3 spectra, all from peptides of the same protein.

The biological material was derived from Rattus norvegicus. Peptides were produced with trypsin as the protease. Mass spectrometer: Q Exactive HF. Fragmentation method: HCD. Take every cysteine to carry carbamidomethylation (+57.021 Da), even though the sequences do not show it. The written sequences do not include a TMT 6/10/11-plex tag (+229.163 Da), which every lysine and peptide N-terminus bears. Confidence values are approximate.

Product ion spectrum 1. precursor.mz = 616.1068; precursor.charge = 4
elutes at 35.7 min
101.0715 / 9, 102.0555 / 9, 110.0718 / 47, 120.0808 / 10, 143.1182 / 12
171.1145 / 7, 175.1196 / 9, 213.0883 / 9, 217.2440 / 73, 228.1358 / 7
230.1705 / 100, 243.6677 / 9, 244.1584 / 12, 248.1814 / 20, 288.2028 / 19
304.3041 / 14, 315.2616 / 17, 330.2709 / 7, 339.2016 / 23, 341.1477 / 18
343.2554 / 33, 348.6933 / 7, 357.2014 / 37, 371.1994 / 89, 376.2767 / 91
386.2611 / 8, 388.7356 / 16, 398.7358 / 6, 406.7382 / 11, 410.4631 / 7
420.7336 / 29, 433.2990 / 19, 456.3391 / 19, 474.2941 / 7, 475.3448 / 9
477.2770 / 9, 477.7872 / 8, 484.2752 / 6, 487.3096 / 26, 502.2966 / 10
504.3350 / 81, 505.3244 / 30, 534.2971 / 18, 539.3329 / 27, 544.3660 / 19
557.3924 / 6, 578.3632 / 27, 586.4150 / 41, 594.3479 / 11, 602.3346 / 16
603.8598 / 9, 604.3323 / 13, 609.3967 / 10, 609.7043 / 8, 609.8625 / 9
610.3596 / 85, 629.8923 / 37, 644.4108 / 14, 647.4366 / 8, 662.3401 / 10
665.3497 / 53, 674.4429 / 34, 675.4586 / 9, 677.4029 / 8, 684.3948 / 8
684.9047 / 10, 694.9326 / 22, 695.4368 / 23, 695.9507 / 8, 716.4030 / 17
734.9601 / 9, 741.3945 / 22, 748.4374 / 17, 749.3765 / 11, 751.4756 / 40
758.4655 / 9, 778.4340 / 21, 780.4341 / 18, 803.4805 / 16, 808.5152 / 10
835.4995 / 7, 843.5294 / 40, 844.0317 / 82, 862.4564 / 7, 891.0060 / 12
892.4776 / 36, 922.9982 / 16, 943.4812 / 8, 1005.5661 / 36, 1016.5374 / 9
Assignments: y1 +K (376.28), y2 +Q (504.34), y4 +GI (674.44), y5 +E (803.48), b2 +GV (386.26), b3 +T (487.31), b4 +D (602.33), b5 +M(+15.99) (749.38), b6 +I (862.46), b7^2+ +K (610.36), b9^2+ +PD (716.40), b10^2+ +Q (780.43), b13^2+ +VEG (923.00), y2-17^2+ (244.16), internal PDQ (341.15), Q immonium (101.07), E immonium (102.06), whole tag (230.17)
Rank 1: GVTDM(+15.99)IKPDQVEGIQK, probability 0.99

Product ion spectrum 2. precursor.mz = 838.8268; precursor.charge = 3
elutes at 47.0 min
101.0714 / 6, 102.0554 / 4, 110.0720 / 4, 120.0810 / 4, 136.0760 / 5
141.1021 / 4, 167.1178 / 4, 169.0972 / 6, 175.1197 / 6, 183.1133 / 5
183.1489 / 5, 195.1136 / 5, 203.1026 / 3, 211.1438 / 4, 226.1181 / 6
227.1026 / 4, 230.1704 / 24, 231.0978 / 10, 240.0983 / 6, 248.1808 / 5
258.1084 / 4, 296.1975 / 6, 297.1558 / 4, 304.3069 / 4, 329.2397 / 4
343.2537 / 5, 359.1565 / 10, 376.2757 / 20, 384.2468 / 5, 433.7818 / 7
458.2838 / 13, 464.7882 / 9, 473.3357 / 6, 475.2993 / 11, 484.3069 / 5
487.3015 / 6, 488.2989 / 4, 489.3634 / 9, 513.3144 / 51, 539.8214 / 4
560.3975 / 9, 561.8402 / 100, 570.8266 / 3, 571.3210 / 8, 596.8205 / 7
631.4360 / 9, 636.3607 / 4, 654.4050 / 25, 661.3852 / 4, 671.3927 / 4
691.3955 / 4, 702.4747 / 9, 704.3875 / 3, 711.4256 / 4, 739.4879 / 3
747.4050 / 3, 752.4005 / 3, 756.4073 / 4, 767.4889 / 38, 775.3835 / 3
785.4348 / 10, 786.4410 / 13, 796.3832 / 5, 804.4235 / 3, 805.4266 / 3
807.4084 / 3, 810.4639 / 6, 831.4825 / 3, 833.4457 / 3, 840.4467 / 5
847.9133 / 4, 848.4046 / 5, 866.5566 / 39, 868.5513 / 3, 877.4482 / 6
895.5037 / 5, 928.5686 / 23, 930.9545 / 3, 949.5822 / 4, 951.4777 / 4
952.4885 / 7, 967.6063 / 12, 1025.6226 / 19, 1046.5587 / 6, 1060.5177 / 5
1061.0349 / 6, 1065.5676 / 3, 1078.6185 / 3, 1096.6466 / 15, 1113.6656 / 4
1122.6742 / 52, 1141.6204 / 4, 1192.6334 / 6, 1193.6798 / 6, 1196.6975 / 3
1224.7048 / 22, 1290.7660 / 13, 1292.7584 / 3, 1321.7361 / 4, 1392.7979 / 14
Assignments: y1 +K (376.28), y2 +L (489.36), y3 +A (560.40), y4 +A (631.44), y5 +A (702.47), y7 +PE (928.57), y7^2+ (464.79), y8 +P (1025.62), y8^2+ (513.31), y9 +P (1122.67), y9^2+ (561.84), y11 +PA (1290.77), b1 +V (329.24), b2 +E (458.28), b4 +PV (654.41), b5 +L (767.49), b6 +V (866.56), b7 +T (967.61), b8 +E (1096.65), b9 +Q (1224.70), b11 +PA (1392.80), internal PA-28 (141.10), internal PP-28 (167.12), internal PA (169.10), internal PP (195.11), internal TE-28 (203.10), internal QP (226.12), internal EP (227.10), internal TE (231.10), internal EQ-18 (240.10), internal EQ (258.11), internal QPA (297.16), internal TEQ (359.16), Q immonium (101.07), E immonium (102.06), whole tag (230.17)
Rank 1: VEPVLVTEQPAPPPEAAALK, probability 0.99

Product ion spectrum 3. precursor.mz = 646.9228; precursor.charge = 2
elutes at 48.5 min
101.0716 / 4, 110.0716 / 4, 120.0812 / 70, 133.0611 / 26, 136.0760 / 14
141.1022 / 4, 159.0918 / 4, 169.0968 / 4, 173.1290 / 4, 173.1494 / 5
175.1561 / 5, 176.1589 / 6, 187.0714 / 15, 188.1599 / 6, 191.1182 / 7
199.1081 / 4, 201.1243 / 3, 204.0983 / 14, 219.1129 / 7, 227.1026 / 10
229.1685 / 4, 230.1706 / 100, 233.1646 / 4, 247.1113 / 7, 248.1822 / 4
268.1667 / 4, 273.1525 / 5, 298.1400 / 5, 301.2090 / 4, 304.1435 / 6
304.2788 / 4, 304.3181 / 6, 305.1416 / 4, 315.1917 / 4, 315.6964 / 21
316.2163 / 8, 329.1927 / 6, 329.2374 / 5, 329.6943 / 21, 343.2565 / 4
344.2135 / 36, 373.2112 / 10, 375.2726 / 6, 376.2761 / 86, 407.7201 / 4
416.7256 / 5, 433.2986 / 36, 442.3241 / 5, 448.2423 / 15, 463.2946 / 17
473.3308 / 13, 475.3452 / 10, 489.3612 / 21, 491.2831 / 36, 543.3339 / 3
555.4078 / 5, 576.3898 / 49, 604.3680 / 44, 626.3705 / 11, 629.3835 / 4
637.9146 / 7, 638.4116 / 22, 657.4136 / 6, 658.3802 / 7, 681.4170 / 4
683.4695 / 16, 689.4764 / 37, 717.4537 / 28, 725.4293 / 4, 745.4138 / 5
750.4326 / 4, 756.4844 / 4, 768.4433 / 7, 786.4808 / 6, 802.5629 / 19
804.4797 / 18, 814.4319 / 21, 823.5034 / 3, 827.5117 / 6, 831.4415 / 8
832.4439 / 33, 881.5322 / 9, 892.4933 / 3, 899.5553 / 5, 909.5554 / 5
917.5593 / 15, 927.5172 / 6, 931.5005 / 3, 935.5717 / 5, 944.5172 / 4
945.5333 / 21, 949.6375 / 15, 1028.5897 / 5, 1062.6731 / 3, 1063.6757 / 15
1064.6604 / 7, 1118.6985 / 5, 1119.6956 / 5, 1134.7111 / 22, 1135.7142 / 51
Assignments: y1 +K (376.28), y2 +L (489.36), y3 +S (576.39), y4 +L (689.48), y5 +L (802.56), y6 +F (949.64), b1 +N (344.21), b2 +F (491.28), b3 +L (604.37), b4 +L (717.45), b5 +S (804.48), b6 +L (917.56), b5-18 (786.48), b6-18 (899.56), a1 (316.22), precursor-18^2+ (637.91), precursor-17^2+ (638.41), internal LS-28 (173.13), internal LS (201.12), F immonium (120.08), whole tag (230.17)
Rank 1: NFLLSLK, probability 0.99

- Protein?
  Kinectin 1 (Ktn1, A0A8I6A4W2).

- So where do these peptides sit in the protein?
  VEPVLVTEQPAPPPEAAALK (143-162), GVTDMIKPDQVEGIQK (252-267), NFLLSLK (288-294).

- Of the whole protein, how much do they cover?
  Coverage by residue: 43 of 1325 (3%).